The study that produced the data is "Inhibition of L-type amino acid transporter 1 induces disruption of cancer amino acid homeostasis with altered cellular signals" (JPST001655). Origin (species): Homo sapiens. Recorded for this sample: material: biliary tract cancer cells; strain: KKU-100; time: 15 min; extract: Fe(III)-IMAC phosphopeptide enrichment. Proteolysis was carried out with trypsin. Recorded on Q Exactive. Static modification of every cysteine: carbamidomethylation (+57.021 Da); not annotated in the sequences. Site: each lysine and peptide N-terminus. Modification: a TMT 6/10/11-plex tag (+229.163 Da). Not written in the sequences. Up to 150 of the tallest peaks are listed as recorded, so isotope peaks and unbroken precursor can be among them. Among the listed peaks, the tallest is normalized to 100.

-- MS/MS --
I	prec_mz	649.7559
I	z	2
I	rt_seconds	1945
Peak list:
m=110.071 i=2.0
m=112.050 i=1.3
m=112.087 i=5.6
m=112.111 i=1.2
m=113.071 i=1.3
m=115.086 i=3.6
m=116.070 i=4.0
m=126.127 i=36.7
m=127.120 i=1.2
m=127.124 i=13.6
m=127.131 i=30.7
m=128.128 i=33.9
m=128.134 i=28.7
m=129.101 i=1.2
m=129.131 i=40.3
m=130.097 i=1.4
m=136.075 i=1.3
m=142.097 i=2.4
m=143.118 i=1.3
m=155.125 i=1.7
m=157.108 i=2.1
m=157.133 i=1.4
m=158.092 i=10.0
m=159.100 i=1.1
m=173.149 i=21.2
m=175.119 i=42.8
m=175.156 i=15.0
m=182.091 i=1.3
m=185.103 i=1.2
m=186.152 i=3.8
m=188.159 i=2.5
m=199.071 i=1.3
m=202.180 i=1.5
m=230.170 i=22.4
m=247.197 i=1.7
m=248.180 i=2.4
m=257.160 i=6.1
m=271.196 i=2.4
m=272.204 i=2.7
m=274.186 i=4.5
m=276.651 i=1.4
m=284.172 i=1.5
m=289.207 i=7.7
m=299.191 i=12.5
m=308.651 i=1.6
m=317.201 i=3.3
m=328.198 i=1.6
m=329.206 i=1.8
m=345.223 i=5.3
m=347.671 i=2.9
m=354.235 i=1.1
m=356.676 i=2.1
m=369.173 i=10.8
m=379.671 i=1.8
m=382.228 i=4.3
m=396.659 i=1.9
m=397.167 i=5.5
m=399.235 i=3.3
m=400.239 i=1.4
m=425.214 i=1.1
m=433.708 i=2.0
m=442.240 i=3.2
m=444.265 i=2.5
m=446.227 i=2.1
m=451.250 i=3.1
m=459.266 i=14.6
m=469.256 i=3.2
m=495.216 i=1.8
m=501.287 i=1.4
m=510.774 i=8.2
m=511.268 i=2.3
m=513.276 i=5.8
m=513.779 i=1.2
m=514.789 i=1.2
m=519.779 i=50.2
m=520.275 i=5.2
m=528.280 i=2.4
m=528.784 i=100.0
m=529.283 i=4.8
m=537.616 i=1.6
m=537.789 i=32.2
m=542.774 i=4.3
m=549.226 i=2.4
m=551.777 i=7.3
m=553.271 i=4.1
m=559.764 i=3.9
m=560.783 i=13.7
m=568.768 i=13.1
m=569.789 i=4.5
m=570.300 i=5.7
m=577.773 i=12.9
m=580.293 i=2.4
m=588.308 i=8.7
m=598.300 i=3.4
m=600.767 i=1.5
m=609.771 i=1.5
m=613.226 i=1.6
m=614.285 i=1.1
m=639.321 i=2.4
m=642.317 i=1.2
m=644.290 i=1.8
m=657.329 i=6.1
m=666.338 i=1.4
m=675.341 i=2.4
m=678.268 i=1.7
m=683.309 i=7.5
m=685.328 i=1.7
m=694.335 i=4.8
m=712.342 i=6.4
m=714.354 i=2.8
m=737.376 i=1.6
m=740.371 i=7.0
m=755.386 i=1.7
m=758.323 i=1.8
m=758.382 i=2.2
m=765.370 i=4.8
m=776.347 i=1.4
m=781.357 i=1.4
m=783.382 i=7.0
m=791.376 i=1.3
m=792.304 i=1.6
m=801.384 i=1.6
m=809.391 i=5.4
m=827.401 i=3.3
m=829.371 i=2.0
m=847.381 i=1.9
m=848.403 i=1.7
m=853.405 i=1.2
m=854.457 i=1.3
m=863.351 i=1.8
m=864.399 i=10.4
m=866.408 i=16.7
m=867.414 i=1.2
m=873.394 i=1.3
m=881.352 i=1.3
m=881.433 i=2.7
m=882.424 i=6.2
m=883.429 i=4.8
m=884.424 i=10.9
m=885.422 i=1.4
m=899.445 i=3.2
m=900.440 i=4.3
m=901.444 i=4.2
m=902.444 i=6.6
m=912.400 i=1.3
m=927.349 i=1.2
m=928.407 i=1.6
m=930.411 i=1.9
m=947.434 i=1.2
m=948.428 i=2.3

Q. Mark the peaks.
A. 112.087 (imm(R-NH3)), 126.127 (tag reporter), 127.120 (tag reporter), 127.124 (tag reporter), 127.131 (tag reporter), 128.128 (tag reporter), 128.134 (tag reporter), 129.131 (tag reporter), 157.108 (y1-H2O+), 158.092 (y1-NH3+), 175.119 (y1+), 230.170 (cleaved tag), 257.160 (y2-NH3+), 274.186 (y2+), 328.198 (y3-NH3+), 345.223 (y3+), 369.173 (a1+), 397.167 (b1+), 442.240 (y4-NH3+), 446.227 (b2-H3PO4+), 459.266 (y4+), 570.300 (y5-H2O+), 588.308 (y5+), 600.767 (p-H3PO4++), 613.226 (b3-H3PO4+), 657.329 (y6-H3PO4+), 927.349 (b6-H3PO4+)

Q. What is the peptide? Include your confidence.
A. S[+79.9663]M[+15.9949]S[+79.9663]ENAVR
Conf.: 0.99
Could also be: none

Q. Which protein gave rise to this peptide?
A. Mitochondrial fission factor (MFF, Q9GZY8), residues 155 to 162.